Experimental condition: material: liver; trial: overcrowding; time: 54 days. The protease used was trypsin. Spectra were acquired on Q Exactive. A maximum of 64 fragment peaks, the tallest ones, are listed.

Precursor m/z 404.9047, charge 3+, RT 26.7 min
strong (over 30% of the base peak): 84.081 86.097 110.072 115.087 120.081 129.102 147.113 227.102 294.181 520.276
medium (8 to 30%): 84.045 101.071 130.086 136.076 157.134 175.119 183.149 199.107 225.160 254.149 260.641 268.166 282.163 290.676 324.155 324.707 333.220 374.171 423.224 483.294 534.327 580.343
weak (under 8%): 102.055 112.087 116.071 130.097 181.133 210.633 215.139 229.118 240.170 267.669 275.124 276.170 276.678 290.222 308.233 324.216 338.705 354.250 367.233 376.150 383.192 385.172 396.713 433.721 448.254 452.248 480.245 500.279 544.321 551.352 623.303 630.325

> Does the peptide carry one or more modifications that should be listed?
None.

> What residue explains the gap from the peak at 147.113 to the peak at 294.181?
Measured gap 147.068 versus residue mass 147.068: a match to phenylalanine (F).

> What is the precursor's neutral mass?
Evaluating 3 × (m/z − 1.00728) gives 1211.692 Da.

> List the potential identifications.
- KKPEPIPEFK	0.99

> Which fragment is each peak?
520.276 y4
86.097 imm L/I
84.081 imm K-NH3
227.102 internal PE
294.181 y2
129.102 b2++
120.081 imm F
147.113 y1
290.676 b5++
282.163 b5-NH3++
199.107 internal PE-CO
130.086 y1-NH3
374.171 internal PEF
260.641 y4++
483.294 b4
324.155 internal PEP
580.343 b5
84.045 imm E-H2O
423.224 y3
338.705 b6-NH3++
276.170 y2-H2O
102.055 imm E
354.250 b3
452.248 internal KPEP
240.170 b2-NH3